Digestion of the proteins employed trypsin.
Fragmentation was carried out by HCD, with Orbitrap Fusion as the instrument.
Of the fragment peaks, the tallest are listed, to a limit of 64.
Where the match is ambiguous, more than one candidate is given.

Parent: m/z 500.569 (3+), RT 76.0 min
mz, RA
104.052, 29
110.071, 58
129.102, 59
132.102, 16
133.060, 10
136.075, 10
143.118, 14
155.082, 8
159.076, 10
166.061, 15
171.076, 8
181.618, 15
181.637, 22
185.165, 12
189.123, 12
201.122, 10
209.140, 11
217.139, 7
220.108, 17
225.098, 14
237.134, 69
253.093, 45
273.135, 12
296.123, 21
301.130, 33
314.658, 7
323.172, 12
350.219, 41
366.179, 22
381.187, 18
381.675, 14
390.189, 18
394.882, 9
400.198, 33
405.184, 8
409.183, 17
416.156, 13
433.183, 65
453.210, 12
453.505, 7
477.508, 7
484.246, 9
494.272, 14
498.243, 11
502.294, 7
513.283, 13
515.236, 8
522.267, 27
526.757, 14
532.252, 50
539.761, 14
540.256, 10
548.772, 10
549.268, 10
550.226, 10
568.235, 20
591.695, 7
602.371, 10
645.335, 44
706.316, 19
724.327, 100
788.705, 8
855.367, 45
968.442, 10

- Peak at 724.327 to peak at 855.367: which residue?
  Subtraction gives 131.040, which matches the residue mass of methionine (M) (131.040).

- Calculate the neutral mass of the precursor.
  1498.685 Da; that is (m/z − 1.00728) times 3.

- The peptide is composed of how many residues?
  It has 13 residues.

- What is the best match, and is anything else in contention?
  GVDHLSDMLVHYN, almost certain

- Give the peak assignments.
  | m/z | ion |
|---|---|
| 104.052 | immonium M |
| 110.071 | immonium H |
| 129.102 | a2 |
| 133.060 | y1 |
| 136.075 | immonium Y |
| 201.122 | LS internal |
| 209.140 | VH-CO internal |
| 225.098 | DH-CO internal |
| 237.134 | VH internal |
| 253.093 | DH internal |
| 273.135 | HY-CO internal |
| 296.123 | y2 |
| 301.130 | HY internal |
| 314.658 | y5-NH3 2+ |
| 323.172 | y5 2+ |
| 350.219 | LVH internal |
| 366.179 | DHL internal |
| 381.187 | a4 |
| 400.198 | VHY internal |
| 409.183 | b4 |
| 416.156 | y3-NH3 |
| 433.183 | y3 |
| 453.210 | DHLS internal |
| 494.272 | a5 |
| 513.283 | LVHY internal |
| 522.267 | b5 |
| 532.252 | y4 |
| 645.335 | y5 |
| 706.316 | b7-H2O |
| 724.327 | b7 |
| 855.367 | b8 |

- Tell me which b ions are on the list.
  b4, b5, b7 and b8.